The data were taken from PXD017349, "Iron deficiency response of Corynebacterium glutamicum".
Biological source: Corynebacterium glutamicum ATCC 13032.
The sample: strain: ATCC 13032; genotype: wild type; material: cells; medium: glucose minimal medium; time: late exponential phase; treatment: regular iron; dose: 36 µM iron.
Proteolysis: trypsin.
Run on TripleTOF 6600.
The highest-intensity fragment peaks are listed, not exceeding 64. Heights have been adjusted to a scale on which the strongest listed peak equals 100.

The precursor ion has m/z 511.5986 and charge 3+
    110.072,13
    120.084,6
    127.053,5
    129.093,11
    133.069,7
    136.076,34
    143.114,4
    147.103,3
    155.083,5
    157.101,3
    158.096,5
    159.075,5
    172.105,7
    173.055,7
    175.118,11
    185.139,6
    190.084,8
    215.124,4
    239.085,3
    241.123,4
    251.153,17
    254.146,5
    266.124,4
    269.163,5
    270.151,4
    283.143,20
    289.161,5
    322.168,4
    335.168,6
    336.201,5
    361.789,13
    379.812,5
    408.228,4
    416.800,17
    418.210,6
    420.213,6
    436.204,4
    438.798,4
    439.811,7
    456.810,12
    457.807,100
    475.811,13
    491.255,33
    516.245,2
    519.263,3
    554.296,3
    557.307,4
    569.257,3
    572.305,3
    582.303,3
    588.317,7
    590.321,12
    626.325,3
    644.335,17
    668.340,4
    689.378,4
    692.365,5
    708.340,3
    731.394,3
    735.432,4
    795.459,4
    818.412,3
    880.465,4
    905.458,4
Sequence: IHTTFNQTVASTGR (0.90)
Matched intensity: 18%
Bond coverage: 5 of 13
Source protein: DNA polymerase I (polA, Q8NQS1)
Protein positions: 630-643
Protein's organism: Corynebacterium glutamicum
Order taken from the database: I1-H2, T3-T8, S11-G13
Annotated peaks:
- 110.072: Imm-H
- 175.118: y1+
- 251.153: b2+
- 420.213: y4+
- 491.255: y5+
- 572.305: y6-H2O+
- 582.303: b5-H2O+
- 590.321: y6+